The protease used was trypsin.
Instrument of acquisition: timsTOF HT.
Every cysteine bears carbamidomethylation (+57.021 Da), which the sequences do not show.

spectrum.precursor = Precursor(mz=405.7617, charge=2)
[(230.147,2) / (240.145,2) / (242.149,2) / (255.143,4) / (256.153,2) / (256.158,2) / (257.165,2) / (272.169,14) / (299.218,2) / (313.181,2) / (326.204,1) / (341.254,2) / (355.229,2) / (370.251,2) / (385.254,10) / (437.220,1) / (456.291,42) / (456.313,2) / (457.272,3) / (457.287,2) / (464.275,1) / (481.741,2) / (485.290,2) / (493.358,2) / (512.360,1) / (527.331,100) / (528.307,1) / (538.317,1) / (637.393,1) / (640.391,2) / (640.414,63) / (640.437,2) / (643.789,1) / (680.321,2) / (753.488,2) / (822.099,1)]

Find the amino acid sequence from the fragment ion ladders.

Precursor neutral mass is 809.509 Da (m/z 405.7617, charge state 2+).

The y series is read from the C-terminus and starts from water plus a proton (19.018):
y2 272.169: +253.151 = possibly P + R
y3 385.254: +113.085 = L/I
y4 456.291: +71.037 = A
y5 527.331: +71.040 = A
y6 640.414: +113.083 = L/I
y7 753.488: +113.074 = L/I
Last y ion to MH+: 57.03 = G

Reading, N- to C-terminus: GLLAAL<gap 253.151> (unresolved stretches are given as masses). Leu and Ile weigh the same, so both are written L.

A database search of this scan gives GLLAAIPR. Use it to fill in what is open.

253.151 Da is PR, whose residues add up to 253.154.
Peptide mass: 809.512 Da (calculated).

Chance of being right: 99%
Peaks accounted for: y2-NH3 255.14; y2 272.17; b4 355.23; y3 385.25; y4 456.29; y5 527.33; y6 640.41; y7 753.49